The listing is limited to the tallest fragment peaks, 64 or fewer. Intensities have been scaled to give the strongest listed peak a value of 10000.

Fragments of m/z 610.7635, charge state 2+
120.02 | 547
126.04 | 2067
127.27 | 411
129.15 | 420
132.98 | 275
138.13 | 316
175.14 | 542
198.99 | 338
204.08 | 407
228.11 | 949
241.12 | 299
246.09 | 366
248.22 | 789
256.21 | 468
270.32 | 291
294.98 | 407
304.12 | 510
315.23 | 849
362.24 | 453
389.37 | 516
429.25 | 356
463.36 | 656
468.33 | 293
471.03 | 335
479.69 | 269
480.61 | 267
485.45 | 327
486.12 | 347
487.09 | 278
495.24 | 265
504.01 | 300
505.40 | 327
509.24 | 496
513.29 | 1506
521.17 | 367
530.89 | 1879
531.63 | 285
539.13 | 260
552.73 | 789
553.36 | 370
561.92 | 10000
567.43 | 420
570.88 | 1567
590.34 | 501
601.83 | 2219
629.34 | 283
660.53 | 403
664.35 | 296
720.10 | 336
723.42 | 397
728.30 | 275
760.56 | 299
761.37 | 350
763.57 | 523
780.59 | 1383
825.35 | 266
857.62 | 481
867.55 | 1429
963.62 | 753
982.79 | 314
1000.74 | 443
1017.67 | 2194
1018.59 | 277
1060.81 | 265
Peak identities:
129.15  y1-H2O
248.22  y2
256.21  b3-H3PO4
362.24  y3
463.36  y4
513.29  b6-H3PO4
561.92  precursor-H3PO4^2
601.83  precursor-H2O^2
660.53  b7-H3PO4
723.42  y6
761.37  b8-H3PO4
763.57  y7-NH3
780.59  y7
867.55  y8
Suggested sequence: GS[+79.9663]ESGIFTNTK - confident
PTMs: phosphorylation on S2
Elemental formula: C48H78N13O22P
Matched intensity: 45%
Bonds covered: 6 of 10
Protein: Fibrinogen alpha chain (FGA, P02671)
Observed mass: 1219.512 Da

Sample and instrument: Sample: Homo sapiens. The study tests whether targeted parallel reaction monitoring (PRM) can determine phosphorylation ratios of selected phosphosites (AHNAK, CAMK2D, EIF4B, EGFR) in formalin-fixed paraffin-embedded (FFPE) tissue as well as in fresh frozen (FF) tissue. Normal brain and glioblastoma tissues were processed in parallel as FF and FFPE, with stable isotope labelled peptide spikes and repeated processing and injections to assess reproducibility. Recorded for this sample: material: fresh frozen brain tissue; clinical group: glioblastoma multiforme. Note that the instrument was Orbitrap Fusion Lumos. Fragments were measured at unit resolution, so match them within 0.5 m/z.